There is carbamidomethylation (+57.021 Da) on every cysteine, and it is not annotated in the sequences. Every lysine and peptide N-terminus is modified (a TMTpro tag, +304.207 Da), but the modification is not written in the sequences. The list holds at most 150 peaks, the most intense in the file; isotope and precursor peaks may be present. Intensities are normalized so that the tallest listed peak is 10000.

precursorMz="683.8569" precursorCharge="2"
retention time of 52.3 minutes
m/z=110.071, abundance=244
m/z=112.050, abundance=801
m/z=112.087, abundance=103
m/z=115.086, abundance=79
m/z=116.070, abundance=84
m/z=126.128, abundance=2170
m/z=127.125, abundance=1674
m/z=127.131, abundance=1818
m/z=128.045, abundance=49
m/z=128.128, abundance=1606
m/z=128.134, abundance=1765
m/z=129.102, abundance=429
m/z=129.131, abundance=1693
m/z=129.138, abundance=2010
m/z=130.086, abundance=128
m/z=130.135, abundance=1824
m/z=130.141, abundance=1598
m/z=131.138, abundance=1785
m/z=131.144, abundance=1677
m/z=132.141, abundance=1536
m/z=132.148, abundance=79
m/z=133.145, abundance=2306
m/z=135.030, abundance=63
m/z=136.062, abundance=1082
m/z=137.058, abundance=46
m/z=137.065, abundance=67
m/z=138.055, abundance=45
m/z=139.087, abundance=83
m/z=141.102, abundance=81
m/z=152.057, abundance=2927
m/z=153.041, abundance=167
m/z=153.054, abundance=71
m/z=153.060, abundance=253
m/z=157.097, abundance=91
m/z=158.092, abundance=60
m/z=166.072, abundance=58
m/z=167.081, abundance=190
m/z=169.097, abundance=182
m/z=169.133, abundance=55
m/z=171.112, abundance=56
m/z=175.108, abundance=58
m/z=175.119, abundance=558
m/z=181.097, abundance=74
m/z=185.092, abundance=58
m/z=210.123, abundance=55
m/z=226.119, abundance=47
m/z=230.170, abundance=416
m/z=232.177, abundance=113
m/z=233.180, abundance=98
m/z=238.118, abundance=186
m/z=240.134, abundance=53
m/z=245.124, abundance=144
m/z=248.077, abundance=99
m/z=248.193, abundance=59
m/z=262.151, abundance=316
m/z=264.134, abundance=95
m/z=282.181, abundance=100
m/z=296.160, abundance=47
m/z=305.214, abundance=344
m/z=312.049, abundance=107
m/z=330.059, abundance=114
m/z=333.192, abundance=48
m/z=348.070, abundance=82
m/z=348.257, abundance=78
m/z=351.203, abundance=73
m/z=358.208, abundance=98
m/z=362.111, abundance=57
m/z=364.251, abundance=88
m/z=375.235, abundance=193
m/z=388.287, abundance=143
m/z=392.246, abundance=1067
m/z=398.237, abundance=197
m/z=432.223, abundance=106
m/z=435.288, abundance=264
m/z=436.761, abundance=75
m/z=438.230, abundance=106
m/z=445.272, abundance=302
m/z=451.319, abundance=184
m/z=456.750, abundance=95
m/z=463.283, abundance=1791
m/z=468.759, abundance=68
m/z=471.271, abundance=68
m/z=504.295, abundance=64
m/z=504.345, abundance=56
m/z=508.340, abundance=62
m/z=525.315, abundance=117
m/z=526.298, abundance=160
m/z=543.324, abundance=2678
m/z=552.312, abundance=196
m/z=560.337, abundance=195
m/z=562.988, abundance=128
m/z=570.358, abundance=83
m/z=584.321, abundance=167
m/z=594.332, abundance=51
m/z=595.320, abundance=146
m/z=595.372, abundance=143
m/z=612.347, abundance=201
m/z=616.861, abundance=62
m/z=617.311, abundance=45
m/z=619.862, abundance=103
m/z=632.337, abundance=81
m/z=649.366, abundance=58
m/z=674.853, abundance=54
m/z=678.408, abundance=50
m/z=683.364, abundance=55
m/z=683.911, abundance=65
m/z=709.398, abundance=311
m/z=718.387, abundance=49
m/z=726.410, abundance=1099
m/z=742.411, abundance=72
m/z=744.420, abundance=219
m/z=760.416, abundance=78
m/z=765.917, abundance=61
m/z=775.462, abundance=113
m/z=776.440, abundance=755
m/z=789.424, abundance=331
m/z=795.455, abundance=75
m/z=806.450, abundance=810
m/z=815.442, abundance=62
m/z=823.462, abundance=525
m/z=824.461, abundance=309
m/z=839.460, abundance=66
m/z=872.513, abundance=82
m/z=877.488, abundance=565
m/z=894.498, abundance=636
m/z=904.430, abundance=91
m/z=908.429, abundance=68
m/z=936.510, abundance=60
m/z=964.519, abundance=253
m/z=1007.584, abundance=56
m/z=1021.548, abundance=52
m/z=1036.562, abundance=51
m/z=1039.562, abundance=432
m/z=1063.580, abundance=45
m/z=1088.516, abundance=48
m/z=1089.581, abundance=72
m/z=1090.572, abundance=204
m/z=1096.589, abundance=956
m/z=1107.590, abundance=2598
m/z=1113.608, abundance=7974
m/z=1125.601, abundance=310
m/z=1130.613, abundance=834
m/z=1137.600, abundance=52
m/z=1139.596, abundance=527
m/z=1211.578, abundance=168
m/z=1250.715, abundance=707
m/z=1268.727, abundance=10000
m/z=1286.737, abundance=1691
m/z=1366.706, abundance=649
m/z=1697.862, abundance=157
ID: SAPPS[Phospho]PALSR (prob. 99%)
Modified residues: phosphorylation on S5; Chemical formula: C50[13C]7H97N14[15N]2O20P; Error: +1.0 ppm; Source protein: Regulating synaptic membrane exocytosis protein 2 (Rims2, Q9JIS1); Position in protein: 1086-1095; Taxon: Rattus norvegicus; Order not shown by the fragments: P4-S5, P6-A7
Peak labels: 112.087 imm. R-NH3, 126.128 reporter, 127.125 reporter, 127.131 reporter, 128.128 reporter, 128.134 reporter, 129.131 reporter, 129.138 reporter, 130.135 reporter, 130.141 reporter, 131.138 reporter, 131.144 reporter, 132.141 reporter, 132.148 reporter, 133.145 reporter, 158.092 y1-NH3, 175.119 y1, 245.124 y2-NH3, 262.151 y2, 282.181 internal-PAL, 305.214 intact tag, 358.208 y3-NH3, 362.111 internal-PPS[Phospho], 364.251 a1, 375.235 y3, 392.246 b1, 435.288 a2, 445.272 b2-H2O, 463.283 b2, 525.315 y5-H2O, 526.298 y5-NH3, 543.324 y5, 560.337 b3, 612.347 y6-H3PO4, 674.853 p-H2O++, 709.398 y7-H3PO4, 726.410 b5-H3PO4, 806.450 y8-H3PO4, 823.462 b6-H3PO4, 824.461 b6-H3PO4 iso1, 877.488 y9-H3PO4, 894.498 b7-H3PO4, 904.430 y8, 1007.584 b8-H3PO4, 1366.706 p

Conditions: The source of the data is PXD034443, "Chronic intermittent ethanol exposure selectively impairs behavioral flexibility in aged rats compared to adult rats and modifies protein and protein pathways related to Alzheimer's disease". The origin of the sample is Rattus norvegicus. Sample details: material: hippocampus; time: young adult (8 weeks old at start); extract: phosphopeptide enrichment; tmt mix: ethanol gavage and water gavage rats; fraction: 10. Digestion: trypsin. Run on Q Exactive HF.